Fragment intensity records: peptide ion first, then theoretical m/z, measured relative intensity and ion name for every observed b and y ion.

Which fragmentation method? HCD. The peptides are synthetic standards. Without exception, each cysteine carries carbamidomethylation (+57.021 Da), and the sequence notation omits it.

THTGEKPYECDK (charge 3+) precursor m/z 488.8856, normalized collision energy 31
147.113	21	y1
239.114	100	b2
262.140	6	y2
340.162	12	b3
376.190	2	b7++
397.183	4	b4
406.168	68	y6++
422.170	14	y3
470.216	13	y7++
526.226	14	b5
551.213	18	y4
563.248	20	y9++
613.772	95	y10++
654.321	7	b6
659.772	8	b11++
682.301	5	y11++
714.276	32	y5
811.329	79	y6
939.424	5	y7

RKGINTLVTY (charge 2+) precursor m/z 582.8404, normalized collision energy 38
182.081	100	y1
283.129	95	y2
335.703	11	b6++
342.225	4	b3
392.245	12	b7++
455.309	8	b4
569.352	28	b5
670.399	53	b6
783.484	80	b7
882.552	53	b8
983.600	5	b9

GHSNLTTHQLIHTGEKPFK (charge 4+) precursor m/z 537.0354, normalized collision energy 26
147.113	19	y1
195.088	53	b2
391.234	6	y3
403.724	28	y7++
424.704	6	b8++
447.234	19	b12+++
472.253	6	y8++
478.933	14	y12+++
480.916	17	b13+++
488.733	6	b9++
509.247	22	b5
542.938	6	b15+++
545.275	28	b10++
585.338	6	y10++
601.817	14	b11++
617.987	6	b17+++
649.367	17	y11++
651.018	100	y17+++
667.010	14	b18+++
670.347	14	b12++
705.393	25	y6
717.896	17	y12++
768.420	14	y13++
806.441	25	y7
818.944	8	y14++

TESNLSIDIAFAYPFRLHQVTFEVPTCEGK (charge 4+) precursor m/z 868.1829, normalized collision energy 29
147.113	9	y1
204.134	9	y2
231.098	98	b2
318.130	11	b3
432.173	11	b4
493.208	7	y4
545.257	20	b5
632.289	5	b6
691.308	100	y6
790.376	25	y7
809.404	7	y20+++
833.083	11	y21+++
860.400	18	b8
909.120	11	y23+++
919.419	11	y8
959.492	5	b25+++
974.491	7	y16++
975.825	20	y25+++
1013.520	11	y26+++
1023.017	61	y17++
1044.521	14	b10
1046.518	9	b27+++
1051.534	9	y27+++
1066.487	18	y9
1080.545	16	y28+++
1102.560	9	b19++
1104.549	36	y18++
1123.559	5	y29+++
1140.068	39	y19++
1167.535	30	y10
1213.602	36	y20++
1249.120	39	y21++
1266.604	11	y11
1305.662	14	y22++
1363.176	23	y23++

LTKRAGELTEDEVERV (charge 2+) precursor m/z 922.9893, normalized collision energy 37
118.086	6	y1
215.139	19	b2
274.187	55	y2
403.230	23	y3
499.335	27	b4
502.298	32	y4
607.822	28	b11++
631.341	100	y5
672.344	22	b12++
721.878	9	b13++
746.368	30	y6
756.436	37	b7
864.450	44	b15++
869.520	19	b8
875.411	10	y7
976.458	27	y8
1089.542	35	y9
1099.611	19	b10
1214.638	95	b11
1275.606	37	y11
1343.680	34	b12
1346.643	45	y12
1571.791	15	b14

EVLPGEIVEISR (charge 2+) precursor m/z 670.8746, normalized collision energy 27
229.118	44	b2
262.151	3	y2
342.202	8	b3
375.235	3	y3
496.277	2	b5
500.277	100	y9++
504.278	6	y4
556.819	29	y10++
603.346	11	y5
625.319	2	b6
716.430	9	y6
845.473	4	y7
902.494	11	y8
999.547	83	y9
1112.631	6	y10

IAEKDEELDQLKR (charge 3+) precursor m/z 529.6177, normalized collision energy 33
175.119	34	y1
185.128	43	b2
208.653	2	y3++
272.682	9	y4++
303.214	21	y2
314.171	5	b3
330.195	15	y5++
386.737	20	y6++
408.193	4	b7++
416.298	27	y3
442.266	6	b4
451.259	6	y7++
515.780	9	y8++
522.248	3	b9++
544.357	45	y4
557.293	5	b5
573.293	31	y9++
637.341	67	y10++
659.383	52	y5
686.336	5	b6
701.862	51	y11++
706.867	1	b12++
737.381	100	y12++
772.468	19	y6
815.378	20	b7
901.510	10	y7
928.462	2	b8
1030.553	11	y8
1043.489	4	b9
1145.580	20	y9
1171.548	1	b10
1273.675	2	y10

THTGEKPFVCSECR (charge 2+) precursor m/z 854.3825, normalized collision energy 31
175.119	6	y1
239.114	79	b2
335.150	17	y2
340.162	29	b3
397.183	6	b4
464.192	3	y3
526.226	24	b5
551.224	3	y4
591.773	3	y9++
654.321	22	b6
684.805	1	y11++
711.255	12	y5
735.329	29	y12++
803.859	10	y13++
810.323	8	y6
957.392	6	y7
997.510	3	b9
1054.444	100	y8
1182.539	19	y9
1311.582	4	y10
1368.604	25	y11
1373.615	3	b12
1469.651	29	y12

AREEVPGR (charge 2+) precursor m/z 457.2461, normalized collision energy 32
175.119	70	y1
228.146	16	b2
329.193	84	y3
357.188	8	b3
421.728	15	y7++
428.262	53	y4
486.231	85	b4
557.304	66	y5
585.299	92	b5
686.347	100	y6
739.373	45	b7